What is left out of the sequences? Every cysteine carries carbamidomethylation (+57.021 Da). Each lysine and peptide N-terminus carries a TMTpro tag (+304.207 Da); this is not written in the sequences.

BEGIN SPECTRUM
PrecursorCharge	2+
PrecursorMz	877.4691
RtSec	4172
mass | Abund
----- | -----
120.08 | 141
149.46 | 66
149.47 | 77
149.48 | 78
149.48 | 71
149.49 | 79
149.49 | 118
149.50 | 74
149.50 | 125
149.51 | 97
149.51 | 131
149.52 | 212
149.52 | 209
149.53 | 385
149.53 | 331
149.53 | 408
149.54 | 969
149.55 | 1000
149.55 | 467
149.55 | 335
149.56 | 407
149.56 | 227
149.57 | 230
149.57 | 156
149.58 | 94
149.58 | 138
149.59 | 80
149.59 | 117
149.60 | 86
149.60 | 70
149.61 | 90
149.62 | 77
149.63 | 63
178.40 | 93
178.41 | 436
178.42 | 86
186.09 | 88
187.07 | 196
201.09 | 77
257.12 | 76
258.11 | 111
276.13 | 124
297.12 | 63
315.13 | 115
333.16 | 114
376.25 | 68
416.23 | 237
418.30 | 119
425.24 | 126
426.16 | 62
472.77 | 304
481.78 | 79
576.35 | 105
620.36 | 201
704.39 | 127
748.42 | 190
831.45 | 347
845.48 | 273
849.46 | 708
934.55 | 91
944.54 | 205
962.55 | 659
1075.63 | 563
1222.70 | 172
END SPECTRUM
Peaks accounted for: b5 849.46; b6 962.55; b7 1075.63; b5-H2O 831.45; b6-H2O 944.54; b3 620.36; b4 748.42; b8 1222.70; immonium F 120.08; b1 418.30; int. GAGE 315.13; int. FQG 333.16; y3-H2O 258.11; a6 934.55; int. GAG 186.09; y2-H2O 201.09; int. QGA 257.12
What it could be:
1. LSDQTILFQGAGEA | 99%
Calculated monoisotopic mass: 1752.9219 Da
Backbone bonds with an ion: 7 of 13
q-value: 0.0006
Observed mass: 1752.924 Da
Cleavage: one end was not made by the enzyme
Order not fixed by the main ion series: S2-D3, Q9-A14

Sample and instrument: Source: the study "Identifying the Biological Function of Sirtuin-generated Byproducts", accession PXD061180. The sample is from Homo sapiens. Sample details: strain: HCT116; material: cell lysate; extract: soluble fraction after 48-58 °C heat gradient; multiplexed treatments: water control, O-acetyl-ADP-ribose, ADP-ribose, nicotinamide, NAD, AMP (1 mM each). The enzyme used for digestion was trypsin. Measured on Orbitrap Fusion Lumos (HCD).